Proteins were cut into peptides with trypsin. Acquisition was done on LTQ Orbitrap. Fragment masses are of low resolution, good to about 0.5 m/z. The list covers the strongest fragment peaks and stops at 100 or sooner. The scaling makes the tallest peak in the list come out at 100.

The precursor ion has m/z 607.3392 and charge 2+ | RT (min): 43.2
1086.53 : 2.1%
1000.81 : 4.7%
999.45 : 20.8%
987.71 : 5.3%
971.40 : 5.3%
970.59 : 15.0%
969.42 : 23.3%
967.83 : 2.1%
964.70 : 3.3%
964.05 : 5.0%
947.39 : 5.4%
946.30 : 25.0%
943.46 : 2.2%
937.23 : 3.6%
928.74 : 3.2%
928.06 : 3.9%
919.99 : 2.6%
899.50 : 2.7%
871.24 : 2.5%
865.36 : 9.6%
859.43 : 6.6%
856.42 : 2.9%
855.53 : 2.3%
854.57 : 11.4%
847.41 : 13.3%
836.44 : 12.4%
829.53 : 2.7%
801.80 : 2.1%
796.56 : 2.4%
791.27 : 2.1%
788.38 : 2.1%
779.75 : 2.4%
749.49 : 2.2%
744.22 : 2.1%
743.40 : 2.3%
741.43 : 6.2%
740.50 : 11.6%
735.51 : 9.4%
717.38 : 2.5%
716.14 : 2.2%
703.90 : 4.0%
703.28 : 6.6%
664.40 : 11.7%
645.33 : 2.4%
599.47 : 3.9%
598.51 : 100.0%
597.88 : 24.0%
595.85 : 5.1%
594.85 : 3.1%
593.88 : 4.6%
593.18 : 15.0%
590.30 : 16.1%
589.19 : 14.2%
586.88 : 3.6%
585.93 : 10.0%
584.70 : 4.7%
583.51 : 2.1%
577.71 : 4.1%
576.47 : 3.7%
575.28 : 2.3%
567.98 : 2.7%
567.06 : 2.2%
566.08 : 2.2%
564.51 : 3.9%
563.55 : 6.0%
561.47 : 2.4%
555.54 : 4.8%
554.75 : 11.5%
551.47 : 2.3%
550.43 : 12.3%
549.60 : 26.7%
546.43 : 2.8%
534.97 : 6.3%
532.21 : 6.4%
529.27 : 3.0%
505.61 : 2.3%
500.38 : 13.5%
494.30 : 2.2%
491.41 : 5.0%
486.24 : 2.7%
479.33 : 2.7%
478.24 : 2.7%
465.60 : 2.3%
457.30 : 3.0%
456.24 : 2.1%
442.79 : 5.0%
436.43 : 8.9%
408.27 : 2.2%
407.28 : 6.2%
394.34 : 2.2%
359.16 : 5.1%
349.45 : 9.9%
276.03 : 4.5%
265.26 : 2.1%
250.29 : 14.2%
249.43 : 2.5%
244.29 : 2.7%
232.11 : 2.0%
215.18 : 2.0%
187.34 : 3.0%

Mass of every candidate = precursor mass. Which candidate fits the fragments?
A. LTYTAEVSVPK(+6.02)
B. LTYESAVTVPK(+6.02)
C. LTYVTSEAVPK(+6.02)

A: LTYTAEVSVPK(+6.02).

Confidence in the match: 99%
Interpreted peaks:
250.29 y2
349.45 y3
436.43 y4
664.40 y6
735.51 y7
836.44 y8
999.45 y9
500.38 y9(2+)
215.18 b2
865.36 b8
964.70 b9
232.11 y2-H2O
847.41 b8-H2O
598.51 parent-H2O(2+)